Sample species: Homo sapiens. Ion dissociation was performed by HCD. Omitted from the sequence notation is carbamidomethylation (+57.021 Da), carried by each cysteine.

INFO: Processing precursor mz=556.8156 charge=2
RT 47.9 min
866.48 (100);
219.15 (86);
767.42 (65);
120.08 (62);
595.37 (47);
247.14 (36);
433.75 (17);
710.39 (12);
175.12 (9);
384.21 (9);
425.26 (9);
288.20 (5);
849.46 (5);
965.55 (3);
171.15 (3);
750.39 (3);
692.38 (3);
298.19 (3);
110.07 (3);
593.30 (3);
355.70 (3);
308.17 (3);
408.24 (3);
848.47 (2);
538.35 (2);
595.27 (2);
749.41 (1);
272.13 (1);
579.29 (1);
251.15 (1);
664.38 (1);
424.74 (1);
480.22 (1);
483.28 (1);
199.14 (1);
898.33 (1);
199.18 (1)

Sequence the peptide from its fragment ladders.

A precursor at m/z 556.8156 with charge 2+ means a neutral mass of 1111.617 Da.

Here is the y series, read from the C-terminus and starting from water plus a proton (19.018):
y1 175.12: +156.10 = R
y2 288.20: +113.08 = L/I
y3 425.26: +137.06 = H
y4 538.35: +113.09 = L/I
y5 595.37: +57.02 = G
y6 710.39: +115.02 = D
y7 767.42: +57.03 = G
y8 866.48: +99.06 = V
y9 965.55: +99.07 = V
Whole peptide (MH+) minus the last y ion: 147.07 = F

The spectrum matches FVVGDGLHLR, whose calculated mass is 1111.614 Da. The masses do not tell L from I, so that choice is not read from the ladders.

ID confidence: 99%
What each peak is: 110.07 is immonium H, 120.08 is immonium F, 171.15 is internal VV-CO, 175.12 is y(1), 199.14 is internal VV, 219.15 is a(2), 247.14 is b(2), 251.15 is internal LH, 272.13 is internal VGD, 288.20 is y(2), 298.19 is y(5)++, 308.17 is internal GLH, 355.70 is y(6)++, 384.21 is y(7)++, 408.24 is y(3)-NH3, 424.74 is y(8)-H2O++, 425.26 is y(3), 433.75 is y(8)++, 483.28 is y(9)++, 538.35 is y(4), 595.37 is y(5), 692.38 is y(6)-H2O, 710.39 is y(6), 749.41 is y(7)-H2O, 750.39 is y(7)-NH3, 767.42 is y(7), 848.47 is y(8)-H2O, 849.46 is y(8)-NH3, 866.48 is y(8), 965.55 is y(9)